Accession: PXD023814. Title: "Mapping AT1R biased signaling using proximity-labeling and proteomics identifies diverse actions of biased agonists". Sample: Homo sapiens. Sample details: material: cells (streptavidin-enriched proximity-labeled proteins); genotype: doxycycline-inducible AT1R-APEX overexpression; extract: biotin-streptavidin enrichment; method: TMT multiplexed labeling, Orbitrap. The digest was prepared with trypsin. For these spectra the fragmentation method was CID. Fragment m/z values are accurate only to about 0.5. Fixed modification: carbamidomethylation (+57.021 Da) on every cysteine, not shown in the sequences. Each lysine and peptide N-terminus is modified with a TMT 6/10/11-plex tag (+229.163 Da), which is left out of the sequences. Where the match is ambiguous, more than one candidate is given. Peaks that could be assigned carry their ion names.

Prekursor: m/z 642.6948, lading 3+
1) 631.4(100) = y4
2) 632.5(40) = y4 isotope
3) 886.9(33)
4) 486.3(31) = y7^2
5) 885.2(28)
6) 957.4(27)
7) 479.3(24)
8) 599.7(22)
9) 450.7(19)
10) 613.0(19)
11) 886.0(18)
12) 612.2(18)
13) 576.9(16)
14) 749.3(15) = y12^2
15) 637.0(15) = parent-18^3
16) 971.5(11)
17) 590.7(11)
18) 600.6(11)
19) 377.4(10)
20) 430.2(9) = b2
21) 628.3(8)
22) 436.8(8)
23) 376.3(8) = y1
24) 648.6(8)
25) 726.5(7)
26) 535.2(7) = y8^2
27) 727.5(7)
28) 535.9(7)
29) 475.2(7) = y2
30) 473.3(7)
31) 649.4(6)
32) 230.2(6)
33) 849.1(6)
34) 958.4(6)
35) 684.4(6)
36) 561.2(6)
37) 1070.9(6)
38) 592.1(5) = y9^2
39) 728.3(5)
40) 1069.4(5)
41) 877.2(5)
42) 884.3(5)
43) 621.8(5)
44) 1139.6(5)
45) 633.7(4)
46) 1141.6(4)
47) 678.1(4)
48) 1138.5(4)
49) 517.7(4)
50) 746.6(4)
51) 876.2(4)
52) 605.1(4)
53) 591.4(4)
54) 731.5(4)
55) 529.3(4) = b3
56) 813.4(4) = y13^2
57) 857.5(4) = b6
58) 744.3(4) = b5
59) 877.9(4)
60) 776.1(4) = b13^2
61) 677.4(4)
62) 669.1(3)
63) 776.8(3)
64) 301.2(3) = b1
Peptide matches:
* AEVNTIPGFDGVVK, carrying a sodium ion in place of a proton (+21.982 Da) at an undetermined site [90%]
Source protein: Propionyl-CoA carboxylase alpha chain, mitochondrial (PCCA, P05165)
Residues: 187-200